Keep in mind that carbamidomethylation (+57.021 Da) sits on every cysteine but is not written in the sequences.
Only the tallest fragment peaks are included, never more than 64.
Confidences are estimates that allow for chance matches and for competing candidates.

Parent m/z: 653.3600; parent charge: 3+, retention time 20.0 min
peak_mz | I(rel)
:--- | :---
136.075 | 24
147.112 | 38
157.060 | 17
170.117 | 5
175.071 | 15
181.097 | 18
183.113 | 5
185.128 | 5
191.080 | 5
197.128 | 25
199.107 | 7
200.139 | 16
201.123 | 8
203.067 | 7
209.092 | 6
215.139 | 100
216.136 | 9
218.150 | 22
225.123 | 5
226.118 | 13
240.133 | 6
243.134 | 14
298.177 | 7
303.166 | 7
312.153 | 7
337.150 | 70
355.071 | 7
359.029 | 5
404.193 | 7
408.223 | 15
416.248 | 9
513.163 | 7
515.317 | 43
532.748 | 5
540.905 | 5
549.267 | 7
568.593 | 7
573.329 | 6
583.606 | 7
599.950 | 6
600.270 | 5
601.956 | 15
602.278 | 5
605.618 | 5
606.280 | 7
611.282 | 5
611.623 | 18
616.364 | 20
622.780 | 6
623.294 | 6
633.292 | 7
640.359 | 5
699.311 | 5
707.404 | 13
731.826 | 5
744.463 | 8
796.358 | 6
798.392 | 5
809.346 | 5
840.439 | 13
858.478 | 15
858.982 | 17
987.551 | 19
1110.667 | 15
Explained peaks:
ion	m/z
y1 +K	147.112
y2 +A	218.150
y5 +PSL	515.317
y6 +T	616.364
y7 +K	744.463
y9 +NE	987.551
y13(2+)	707.404
y16(2+) +SSK	858.478
b2 +EI	243.134
y2-18	200.139
y2-17	201.123
b2-18	225.123
b3-18	312.153
b6-18	640.359
b8-18	840.439
a2	215.139
int SS-18	157.060
int SS	175.071
int TP-18	181.097
int AL	185.128
int TP	199.107
int SK	216.136
int PSL	298.177
int SSK	303.166
int ISSK	416.248
y16(2+)+i	858.982
Putative IDs:
1. EISSKIEALNEKTPSLAK 0.90
PTMs: none | Theoretical neutral mass: 1957.0732 Da | Matched intensity: 55% | Bonds covered: 8 of 17 | Source protein: Spectrin alpha chain, erythrocytic 1 (SPTA1, P02549) | Protein positions: 1898-1915 | Taxon: Homo sapiens | Neutral mass: 1957.058 Da | Stretches of unproven order: E1-I2, S3-K5, I6-L9, N10-E11, P14-L16

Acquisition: Sample from Homo sapiens. Conditions of this sample: material: lung tissue; clinical group: adjacent non-tumor lung; method: label-free LC-MS/MS, Q Exactive, basic reversed-phase fractionation; fraction: bRPLC fraction 07. The proteins underwent trypsin digestion. Which fragmentation method? HCD.